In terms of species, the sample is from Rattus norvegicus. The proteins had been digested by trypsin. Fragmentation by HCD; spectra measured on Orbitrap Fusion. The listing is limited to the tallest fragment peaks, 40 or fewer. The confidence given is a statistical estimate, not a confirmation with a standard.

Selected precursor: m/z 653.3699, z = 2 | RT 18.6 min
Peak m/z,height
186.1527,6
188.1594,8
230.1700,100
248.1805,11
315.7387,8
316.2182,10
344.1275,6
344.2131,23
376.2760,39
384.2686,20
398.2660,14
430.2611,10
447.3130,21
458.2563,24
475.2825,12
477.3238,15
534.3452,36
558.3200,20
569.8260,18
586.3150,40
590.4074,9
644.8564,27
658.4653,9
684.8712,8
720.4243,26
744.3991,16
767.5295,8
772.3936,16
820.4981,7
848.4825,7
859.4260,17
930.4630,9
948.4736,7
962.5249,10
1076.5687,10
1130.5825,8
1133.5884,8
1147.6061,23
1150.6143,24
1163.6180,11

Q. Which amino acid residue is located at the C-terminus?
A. Lysine, K.

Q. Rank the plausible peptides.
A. (tmt)-NNQWSAK(tmt)
ID confidence: 0.99

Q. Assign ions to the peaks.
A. {"whole tag": 230.1700, "a1": 316.2182, "b1": 344.2131, "y1": 376.2760, "a2": 430.2611, "y2": 447.3130, "b2": 458.2563, "y3": 534.3452, "a3": 558.3200, "b3": 586.3150, "precursor-NH3++": 644.8564, "y4": 720.4243, "a4": 744.3991, "b4": 772.3936, "y5": 848.4825, "b5": 859.4260, "b6": 930.4630, "y6": 962.5249}

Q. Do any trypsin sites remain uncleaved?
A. Missed cleavages: none.